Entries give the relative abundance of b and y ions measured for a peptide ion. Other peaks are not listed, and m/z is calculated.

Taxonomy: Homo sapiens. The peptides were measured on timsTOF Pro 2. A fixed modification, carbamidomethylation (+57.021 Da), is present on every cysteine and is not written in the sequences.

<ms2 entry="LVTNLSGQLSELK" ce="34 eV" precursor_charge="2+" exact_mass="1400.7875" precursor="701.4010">
<peaks>
  <peak mz="213.1598" intensity="27.7" ion="b2+"/>
  <peak mz="260.1969" intensity="33.6" ion="y2+"/>
  <peak mz="389.2395" intensity="20.2" ion="y3+"/>
  <peak mz="428.2504" intensity="76.2" ion="b4+"/>
  <peak mz="476.2715" intensity="26.2" ion="y4+"/>
  <peak mz="541.3344" intensity="30.3" ion="b5+"/>
  <peak mz="589.3555" intensity="32.7" ion="y5+"/>
  <peak mz="628.3665" intensity="18.2" ion="b6+"/>
  <peak mz="717.4141" intensity="14.9" ion="y6+"/>
  <peak mz="774.4356" intensity="88.4" ion="y7+"/>
  <peak mz="813.4465" intensity="10.7" ion="b8+"/>
  <peak mz="861.4677" intensity="100.0" ion="y8+"/>
  <peak mz="926.5306" intensity="14.9" ion="b9+"/>
  <peak mz="974.5517" intensity="30.7" ion="y9+"/>
  <peak mz="1013.5626" intensity="11.9" ion="b10+"/>
  <peak mz="1088.5946" intensity="21.7" ion="y10+"/>
  <peak mz="1142.6052" intensity="9.5" ion="b11+"/>
  <peak mz="1189.6423" intensity="21.4" ion="y11+"/>
  <peak mz="1288.7107" intensity="7.4" ion="y12+"/>
</peaks>
</ms2>

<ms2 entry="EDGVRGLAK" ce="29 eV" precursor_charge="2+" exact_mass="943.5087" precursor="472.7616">
<peaks>
  <peak mz="218.1499" intensity="54.6" ion="y2+"/>
  <peak mz="388.2554" intensity="11.1" ion="y4+"/>
  <peak mz="544.3566" intensity="30.9" ion="y5+"/>
  <peak mz="557.2678" intensity="37.7" ion="b5+"/>
  <peak mz="614.2892" intensity="25.6" ion="b6+"/>
  <peak mz="643.4250" intensity="5.3" ion="y6+"/>
  <peak mz="700.4464" intensity="98.5" ion="y7+"/>
  <peak mz="727.3734" intensity="54.1" ion="b7+"/>
  <peak mz="798.4105" intensity="100.0" ion="b8+"/>
  <peak mz="815.4734" intensity="24.2" ion="y8+"/>
</peaks>
</ms2>

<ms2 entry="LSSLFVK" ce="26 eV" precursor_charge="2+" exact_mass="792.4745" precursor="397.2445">
<peaks>
  <peak mz="246.1812" intensity="72.9" ion="y2+"/>
  <peak mz="288.1554" intensity="42.1" ion="b3+"/>
  <peak mz="393.2496" intensity="100.0" ion="y3+"/>
  <peak mz="506.3337" intensity="21.5" ion="y4+"/>
  <peak mz="593.3657" intensity="72.5" ion="y5+"/>
  <peak mz="680.3978" intensity="74.7" ion="y6+"/>
</peaks>
</ms2>

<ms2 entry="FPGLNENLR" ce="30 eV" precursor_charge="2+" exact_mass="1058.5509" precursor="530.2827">
<peaks>
  <peak mz="245.1284" intensity="16.8" ion="b2+"/>
  <peak mz="288.2030" intensity="19.7" ion="y2+"/>
  <peak mz="302.1499" intensity="15.0" ion="b3+"/>
  <peak mz="402.2459" intensity="34.7" ion="y3+"/>
  <peak mz="415.2340" intensity="12.4" ion="b4+"/>
  <peak mz="531.2885" intensity="32.1" ion="y4+"/>
  <peak mz="645.3315" intensity="100.0" ion="y5+"/>
  <peak mz="758.4155" intensity="23.8" ion="y6+"/>
  <peak mz="815.4370" intensity="82.1" ion="y7+"/>
  <peak mz="912.4897" intensity="35.9" ion="y8+"/>
</peaks>
</ms2>

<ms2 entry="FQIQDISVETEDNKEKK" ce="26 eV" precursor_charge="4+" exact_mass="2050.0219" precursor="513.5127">
<peaks>
  <peak mz="276.1343" intensity="48.4" ion="b2+"/>
  <peak mz="323.6978" intensity="44.6" ion="y5++"/>
  <peak mz="389.2183" intensity="41.4" ion="b3+"/>
  <peak mz="404.2504" intensity="73.9" ion="y3+"/>
  <peak mz="496.2564" intensity="67.5" ion="y8++"/>
  <peak mz="517.2769" intensity="70.1" ion="b4+"/>
  <peak mz="532.3453" intensity="45.8" ion="y4+"/>
  <peak mz="560.7776" intensity="100.0" ion="y9++"/>
  <peak mz="610.3119" intensity="37.6" ion="y10++"/>
  <peak mz="632.3038" intensity="43.3" ion="b5+"/>
  <peak mz="646.3882" intensity="28.0" ion="y5+"/>
  <peak mz="653.8279" intensity="49.0" ion="y11++"/>
  <peak mz="710.3699" intensity="66.3" ion="y12++"/>
  <peak mz="745.3879" intensity="57.3" ion="b6+"/>
  <peak mz="761.4152" intensity="37.6" ion="y6+"/>
  <peak mz="832.4199" intensity="39.5" ion="b7+"/>
  <peak mz="890.4578" intensity="38.8" ion="y7+"/>
  <peak mz="991.5055" intensity="36.9" ion="y8+"/>
  <peak mz="1120.5481" intensity="28.0" ion="y9+"/>
  <peak mz="1219.6165" intensity="31.2" ion="y10+"/>
  <peak mz="1306.6486" intensity="19.1" ion="y11+"/>
</peaks>
</ms2>